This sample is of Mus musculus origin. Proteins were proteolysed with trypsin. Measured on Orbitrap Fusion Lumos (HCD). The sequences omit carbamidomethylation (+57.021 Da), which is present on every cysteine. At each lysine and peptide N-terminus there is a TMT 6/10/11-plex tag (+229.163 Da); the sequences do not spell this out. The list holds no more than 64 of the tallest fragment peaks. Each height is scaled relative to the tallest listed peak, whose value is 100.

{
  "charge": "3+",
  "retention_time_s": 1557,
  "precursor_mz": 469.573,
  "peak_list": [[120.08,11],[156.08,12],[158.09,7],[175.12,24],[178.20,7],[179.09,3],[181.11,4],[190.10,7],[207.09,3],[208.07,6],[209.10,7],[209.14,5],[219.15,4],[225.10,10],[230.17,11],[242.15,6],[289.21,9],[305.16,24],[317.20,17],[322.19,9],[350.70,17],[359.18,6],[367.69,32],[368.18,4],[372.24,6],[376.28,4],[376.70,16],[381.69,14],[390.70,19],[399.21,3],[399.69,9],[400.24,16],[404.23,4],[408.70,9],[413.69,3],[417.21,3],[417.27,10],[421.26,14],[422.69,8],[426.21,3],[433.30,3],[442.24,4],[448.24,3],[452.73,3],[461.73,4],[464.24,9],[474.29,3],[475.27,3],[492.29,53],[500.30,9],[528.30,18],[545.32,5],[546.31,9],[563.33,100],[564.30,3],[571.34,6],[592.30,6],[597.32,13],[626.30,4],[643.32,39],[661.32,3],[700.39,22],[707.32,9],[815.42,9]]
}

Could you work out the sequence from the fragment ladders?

The precursor ion (m/z 469.573, charge 3+) has a neutral mass of 1405.697 Da.

Reading the y ions from the C-terminus, with water plus a proton (19.018) as the start:
y1 175.12: +156.10 = R
y2 322.19: +147.07 = F
y3 421.26: +99.07 = V
y4 492.29: +71.03 = A
y5 563.33: +71.04 = A
y6 700.39: +137.06 = H
y7 815.42: +115.03 = possibly D
Whole peptide (MH+) minus the last y ion: 591.28 = a stretch of undetermined residues

Take a proton (1.007) as the start and read the b series from the N-terminus:
b1 317.20: +316.19 = S with the terminal +229.16
b2 464.24: +147.04 = M(+15.99)
b3 592.30: +128.06 = Q
b4 707.32: +115.02 = possibly D

Reading, N- to C-terminus: SM[Oxidation]Q(115.02 Da)HAAVFR (unresolved stretches are given as masses).

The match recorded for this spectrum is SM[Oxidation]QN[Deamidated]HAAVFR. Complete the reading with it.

Gap 115.02 -> N[Deamidated] (115.027)
The peptide's calculated mass is 1405.698 Da.

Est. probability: 99%
Fragment ions:
m/z 175.12: y(1)
m/z 322.19: y(2)
m/z 421.26: y(3)
m/z 492.29: y(4)
m/z 563.33: y(5)
m/z 700.39: y(6)
m/z 350.70: y(6)++
m/z 815.42: y(7)
m/z 317.20: b(1)
m/z 464.24: b(2)
m/z 592.30: b(3)
m/z 707.32: b(4)
m/z 422.69: b(5)++
m/z 158.09: y(1)-NH3
m/z 305.16: y(2)-NH3
m/z 404.23: y(3)-NH3
m/z 475.27: y(4)-NH3
m/z 546.31: y(5)-NH3
m/z 400.24: b(2)-CH4SO
m/z 528.30: b(3)-CH4SO
m/z 643.32: b(4)-CH4SO
m/z 413.69: b(5)-H2O++
m/z 289.21: a(1)
m/z 564.30: a(3)
m/z 448.24: precursor-CH4SO+++
m/z 181.11: internal HA-CO
m/z 209.10: internal HA
m/z 242.15: internal AAV
m/z 120.08: Imm-F
m/z 230.17: intact tag